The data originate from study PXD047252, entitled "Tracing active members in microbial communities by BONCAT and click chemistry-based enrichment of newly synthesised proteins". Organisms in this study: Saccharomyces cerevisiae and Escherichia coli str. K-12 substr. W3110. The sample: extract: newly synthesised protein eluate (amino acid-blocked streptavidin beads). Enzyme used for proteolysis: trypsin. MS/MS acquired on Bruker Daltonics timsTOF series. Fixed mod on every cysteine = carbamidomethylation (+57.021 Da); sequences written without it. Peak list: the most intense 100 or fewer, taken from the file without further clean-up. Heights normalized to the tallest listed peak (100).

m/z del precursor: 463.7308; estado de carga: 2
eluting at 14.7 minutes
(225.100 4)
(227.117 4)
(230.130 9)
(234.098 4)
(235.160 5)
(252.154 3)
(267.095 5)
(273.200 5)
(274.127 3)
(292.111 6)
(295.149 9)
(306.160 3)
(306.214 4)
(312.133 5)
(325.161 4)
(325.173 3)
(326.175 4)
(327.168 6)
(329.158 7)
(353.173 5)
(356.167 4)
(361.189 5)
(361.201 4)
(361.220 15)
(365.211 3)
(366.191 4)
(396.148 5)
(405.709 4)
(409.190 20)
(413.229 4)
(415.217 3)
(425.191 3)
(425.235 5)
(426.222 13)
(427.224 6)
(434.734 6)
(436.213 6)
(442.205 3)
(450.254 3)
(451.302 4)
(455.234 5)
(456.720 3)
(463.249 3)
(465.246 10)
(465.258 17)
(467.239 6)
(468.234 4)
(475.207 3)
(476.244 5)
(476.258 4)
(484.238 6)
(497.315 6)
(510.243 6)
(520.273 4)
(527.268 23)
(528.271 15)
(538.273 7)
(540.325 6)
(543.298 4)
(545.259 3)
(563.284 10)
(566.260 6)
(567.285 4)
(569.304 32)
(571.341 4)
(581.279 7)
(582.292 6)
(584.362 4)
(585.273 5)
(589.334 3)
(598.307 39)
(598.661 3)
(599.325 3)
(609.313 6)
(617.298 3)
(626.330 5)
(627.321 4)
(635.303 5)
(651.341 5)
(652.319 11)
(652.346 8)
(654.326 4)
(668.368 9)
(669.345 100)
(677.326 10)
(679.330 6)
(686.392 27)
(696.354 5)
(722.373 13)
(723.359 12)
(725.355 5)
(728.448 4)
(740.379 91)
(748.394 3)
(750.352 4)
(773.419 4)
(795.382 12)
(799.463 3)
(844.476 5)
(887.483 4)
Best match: WAAATGGHR [99%]
Modifications: none
Monoisotopic mass: 925.4518 Da
Backbone bonds with an ion: 5 of 8
From protein: Ketol-acid reductoisomerase (NADP(+)) (ilvC, P58256)
Protein's organism: Escherichia coli
Neutral mass: 925.447 Da
Matched peaks: 426.222 = y4; 527.268 = y5; 598.307 = y6; 669.345 = y7; 740.379 = y8; 329.158 = b3; 295.149 = y2-NH3; 409.190 = y4-NH3; 510.243 = y5-NH3; 581.279 = y6-NH3; 651.341 = y7-H2O; 652.319 = y7-NH3; 326.175 = y7-H2O^2; 722.373 = y8-H2O; 723.359 = y8-NH3; 230.130 = a2; 427.224 = y4 13C; 528.271 = y5 13C